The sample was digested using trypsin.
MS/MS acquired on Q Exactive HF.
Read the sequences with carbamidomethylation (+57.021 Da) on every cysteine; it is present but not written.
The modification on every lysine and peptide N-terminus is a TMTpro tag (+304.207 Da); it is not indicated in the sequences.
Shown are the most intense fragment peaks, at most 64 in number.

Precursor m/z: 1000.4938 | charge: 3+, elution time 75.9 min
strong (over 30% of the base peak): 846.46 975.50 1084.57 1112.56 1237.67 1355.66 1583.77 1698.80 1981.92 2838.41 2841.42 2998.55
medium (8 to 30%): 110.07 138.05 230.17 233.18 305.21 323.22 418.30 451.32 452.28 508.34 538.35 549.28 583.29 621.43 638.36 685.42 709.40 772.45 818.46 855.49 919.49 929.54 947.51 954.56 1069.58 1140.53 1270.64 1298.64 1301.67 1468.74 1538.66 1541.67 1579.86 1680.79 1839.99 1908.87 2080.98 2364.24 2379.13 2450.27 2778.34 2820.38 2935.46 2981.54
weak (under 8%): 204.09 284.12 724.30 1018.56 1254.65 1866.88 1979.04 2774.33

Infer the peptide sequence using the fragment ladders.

The precursor at m/z 1000.4938 with charge 3+ has a neutral mass of 2998.460 Da.

The y ladder begins at 19.018 (water plus a proton) and is read from the C-terminus:
y1 451.32: +432.30 = K(+304.21)
y2 538.35: +87.03 = S
y3 685.42: +147.07 = F
y4 772.45: +87.03 = S
y5 919.49: +147.04 = M(+15.99)
y6 1018.56: +99.07 = V
y 1301.67: +283.11 = an unassigned stretch
Subtracting the last y ion from MH+: 1697.80 = an unassigned stretch

b ions read from the N-terminal end; the starting point is a proton (1.007):
b1 452.28: +451.27 = F with the terminal +304.21
b2 638.36: +186.08 = W
b3 709.40: +71.04 = A
b4 846.46: +137.06 = H
b5 975.50: +129.04 = E
b6 1112.56: +137.06 = H
b7 1298.64: +186.08 = W
b8 1355.66: +57.02 = G
b9 1468.74: +113.08 = L/I
b10 1583.77: +115.03 = D
b11 1698.80: +115.03 = D
b13 1866.88: +168.08 = a gap consistent with A + P
b14 1981.92: +115.04 = D
b15 2080.98: +99.06 = V

Combined: FWAHEHWGLDD[168.08 Da]DVM[Oxidation]SFSK. These steps give only the mass of each gap. Any L could be I.

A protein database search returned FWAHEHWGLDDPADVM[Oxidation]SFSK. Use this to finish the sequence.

PA accounts for the 168.08 gap (calc. 168.090).
Total: 2998.457 Da calculated, 2998.460 Da from the precursor.

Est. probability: 99%
Assigned peaks:
ion	m/z
immonium H	110.07
internal DPA	284.12
tag ion	305.21
y1	451.32
b1	452.28
y2	538.35
b2	638.36
y3	685.42
b3	709.40
y4	772.45
a4	818.46
b4	846.46
y5-CH4SO	855.49
y5	919.49
a5	947.51
y6-CH4SO	954.56
b5	975.50
y6	1018.56
y7-CH4SO	1069.58
a6	1084.57
b6	1112.56
y9-CH4SO	1237.67
a7	1270.64
b7	1298.64
y9	1301.67
b8	1355.66
b9	1468.74
b10	1583.77
b11-H2O	1680.79
b11	1698.80
b13	1866.88
b14	1981.92
b15	2080.98